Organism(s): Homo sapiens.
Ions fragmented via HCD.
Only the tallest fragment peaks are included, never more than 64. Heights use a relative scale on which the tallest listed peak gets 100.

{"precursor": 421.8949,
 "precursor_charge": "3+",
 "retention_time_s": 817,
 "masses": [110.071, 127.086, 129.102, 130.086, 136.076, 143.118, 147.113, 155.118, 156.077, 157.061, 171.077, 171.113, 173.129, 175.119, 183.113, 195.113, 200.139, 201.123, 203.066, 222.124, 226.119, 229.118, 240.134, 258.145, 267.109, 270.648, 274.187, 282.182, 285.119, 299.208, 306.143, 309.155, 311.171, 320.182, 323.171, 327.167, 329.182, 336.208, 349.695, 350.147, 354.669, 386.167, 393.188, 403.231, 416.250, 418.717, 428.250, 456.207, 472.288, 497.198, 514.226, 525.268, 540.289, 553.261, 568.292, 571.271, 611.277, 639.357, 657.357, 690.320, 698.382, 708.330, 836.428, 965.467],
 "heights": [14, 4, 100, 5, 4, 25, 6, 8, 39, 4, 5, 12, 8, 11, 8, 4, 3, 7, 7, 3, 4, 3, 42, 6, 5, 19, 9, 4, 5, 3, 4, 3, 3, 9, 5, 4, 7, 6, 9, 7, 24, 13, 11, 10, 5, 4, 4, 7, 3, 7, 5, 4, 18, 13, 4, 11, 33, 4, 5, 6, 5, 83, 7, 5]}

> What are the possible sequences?
KAVEKPPQTEH (secure)

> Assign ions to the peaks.
110.071 is H immonium, 156.077 is y1, 183.113 is b2-NH3, 200.139 is b2, 267.109 is y2-H2O, 282.182 is b3-NH3, 285.119 is y2, 299.208 is b3, 306.143 is y5 2+, 309.155 is internal PQT-H2O, 323.171 is internal PPQ, 327.167 is internal PQT, 354.669 is y6 2+, 386.167 is y3, 418.717 is y7 2+, 428.250 is b4, 456.207 is internal PQTE, 497.198 is y4-NH3, 514.226 is y4, 553.261 is internal PPQTE, 568.292 is y10 2+, 611.277 is y5, 690.320 is y6-H2O, 708.330 is y6, 836.428 is y7, 965.467 is y8

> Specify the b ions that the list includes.
b2, b3 and b4.

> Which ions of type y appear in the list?
y1, y2, y3, y4, y5, y6, y7, y8 and y10.

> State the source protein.
Liver carboxylesterase 1 (CES1, P23141), residues 554 to 564.